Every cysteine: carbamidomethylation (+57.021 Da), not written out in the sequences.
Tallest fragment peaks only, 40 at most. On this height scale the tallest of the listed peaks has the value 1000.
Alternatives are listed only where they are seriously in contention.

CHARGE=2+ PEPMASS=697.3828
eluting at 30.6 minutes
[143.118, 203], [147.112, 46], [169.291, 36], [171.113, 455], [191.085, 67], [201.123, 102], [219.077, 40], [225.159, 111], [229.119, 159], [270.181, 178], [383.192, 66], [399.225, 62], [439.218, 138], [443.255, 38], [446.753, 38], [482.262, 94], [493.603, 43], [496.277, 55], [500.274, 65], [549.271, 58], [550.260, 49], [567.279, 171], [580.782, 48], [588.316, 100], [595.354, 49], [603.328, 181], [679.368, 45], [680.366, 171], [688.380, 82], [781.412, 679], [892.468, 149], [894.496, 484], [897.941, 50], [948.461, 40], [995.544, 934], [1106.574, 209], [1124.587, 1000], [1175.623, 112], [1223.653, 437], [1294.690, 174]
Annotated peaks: a2 = 143.118, y1 = 147.112, b2 = 171.113, int(VE-CO) = 201.123, int(VE) = 229.119, b3 = 270.181, b4 = 399.225, y3 = 439.218, int(VETI) = 443.255, b5-H2O = 482.262, b5 = 500.274, y4-H2O = 549.271, y4 = 567.279, b6-H2O = 595.354, y10-H2O 2+ = 603.328, y5 = 680.366, precursor-H2O 2+ = 688.380, y6 = 781.412, y7 = 894.496, y8 = 995.544, y9-H2O = 1106.574, y9 = 1124.587, y10 = 1223.653, y11 = 1294.690
Top candidate: VAVETITLQYEK - very strong
Modified residues: none; Precursor error: +0.7 ppm; Matched intensity: 85%; Bond coverage: 10 of 11; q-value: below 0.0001; Observed mass: 1392.751 Da; Specificity: one end was not made by the enzyme; Order not fixed by the main ion series: Y10-E11

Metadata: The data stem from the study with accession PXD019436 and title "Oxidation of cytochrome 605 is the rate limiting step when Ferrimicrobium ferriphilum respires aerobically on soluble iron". This sample is of Ferrimicrobium acidiphilum DSM 19497 origin. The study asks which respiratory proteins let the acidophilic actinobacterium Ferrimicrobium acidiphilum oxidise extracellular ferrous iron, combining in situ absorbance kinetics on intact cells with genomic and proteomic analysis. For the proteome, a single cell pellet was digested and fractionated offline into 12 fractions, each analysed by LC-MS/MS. Recorded for this sample: strain: DSM 19497; material: cells. The protease here was trypsin. Precursors were fragmented using HCD; instrument: Orbitrap Fusion.